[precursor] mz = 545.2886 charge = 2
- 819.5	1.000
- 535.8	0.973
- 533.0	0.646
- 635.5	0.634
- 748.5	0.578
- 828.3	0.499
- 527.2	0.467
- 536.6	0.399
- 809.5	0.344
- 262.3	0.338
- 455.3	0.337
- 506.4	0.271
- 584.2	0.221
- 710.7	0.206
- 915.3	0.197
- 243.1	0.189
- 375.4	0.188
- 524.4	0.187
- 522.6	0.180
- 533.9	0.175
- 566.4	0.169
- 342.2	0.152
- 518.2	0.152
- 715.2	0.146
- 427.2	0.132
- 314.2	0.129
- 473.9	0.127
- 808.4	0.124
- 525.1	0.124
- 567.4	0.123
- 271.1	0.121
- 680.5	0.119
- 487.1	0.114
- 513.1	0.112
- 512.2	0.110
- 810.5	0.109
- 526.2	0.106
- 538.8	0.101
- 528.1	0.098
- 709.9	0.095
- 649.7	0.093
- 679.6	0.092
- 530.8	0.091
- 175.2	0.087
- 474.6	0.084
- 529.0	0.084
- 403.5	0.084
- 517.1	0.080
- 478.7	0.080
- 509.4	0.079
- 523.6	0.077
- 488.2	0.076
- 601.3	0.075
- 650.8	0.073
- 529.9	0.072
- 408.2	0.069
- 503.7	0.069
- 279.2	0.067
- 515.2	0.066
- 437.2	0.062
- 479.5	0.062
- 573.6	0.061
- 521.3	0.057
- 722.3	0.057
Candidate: GGGVALEMISR
Assignment confidence: high, 99%
Modifications: none
Theoretical neutral mass: 1088.5648 Da
Precursor mass error: -2.0 ppm
Cleavages seen: 7 of 10
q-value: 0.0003
Stretches of unproven order: G1-V4
Labelled peaks:
- 819.5	1.000 <y7>
- 535.8	0.973 <precursor-18^2+>
- 533.0	0.646 <?>
- 635.5	0.634 <y5>
- 748.5	0.578 <y6>
- 828.3	0.499 <b9>
- 527.2	0.467 <?>
- 536.6	0.399 <?>
- 809.5	0.344 <?>
- 262.3	0.338 <y2>
- 455.3	0.337 <b6>
- 506.4	0.271 <y4>
- 584.2	0.221 <b7>
- 710.7	0.206 <?>
- 915.3	0.197 <b10>
- 243.1	0.189 <a4>
- 375.4	0.188 <y3>
- 524.4	0.187 <?>
- 522.6	0.180 <?>
- 533.9	0.175 <?>
- 566.4	0.169 <b7-18>
- 342.2	0.152 <b5>
- 518.2	0.152 <?>
- 715.2	0.146 <b8>
- 427.2	0.132 <?>
- 314.2	0.129 <?>
- 473.9	0.127 <?>
- 808.4	0.124 <?>
- 525.1	0.124 <?>
- 567.4	0.123 <?>
- 271.1	0.121 <b4>
- 680.5	0.119 <?>
- 487.1	0.114 <?>
- 513.1	0.112 <?>
- 512.2	0.110 <?>
- 810.5	0.109 <?>
- 526.2	0.106 <?>
- 538.8	0.101 <?>
- 528.1	0.098 <?>
- 709.9	0.095 <?>
- 649.7	0.093 <?>
- 679.6	0.092 <?>
- 530.8	0.091 <?>
- 175.2	0.087 <y1>
- 474.6	0.084 <?>
- 529.0	0.084 <?>
- 403.5	0.084 <?>
- 517.1	0.080 <?>
- 478.7	0.080 <?>
- 509.4	0.079 <?>
- 523.6	0.077 <?>
- 488.2	0.076 <?>
- 601.3	0.075 <?>
- 650.8	0.073 <?>
- 529.9	0.072 <?>
- 408.2	0.069 <?>
- 503.7	0.069 <?>
- 279.2	0.067 <?>
- 515.2	0.066 <?>
- 437.2	0.062 <b6-18>
- 479.5	0.062 <?>
- 573.6	0.061 <?>
- 521.3	0.057 <?>
- 722.3	0.057 <?>

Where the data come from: Species in the dataset: Bathymodiolus thermophilus and Bathymodiolus azoricus. The sample: material: gill tissue. The digest was prepared with trypsin. Fragment m/z values are accurate only to about 0.5.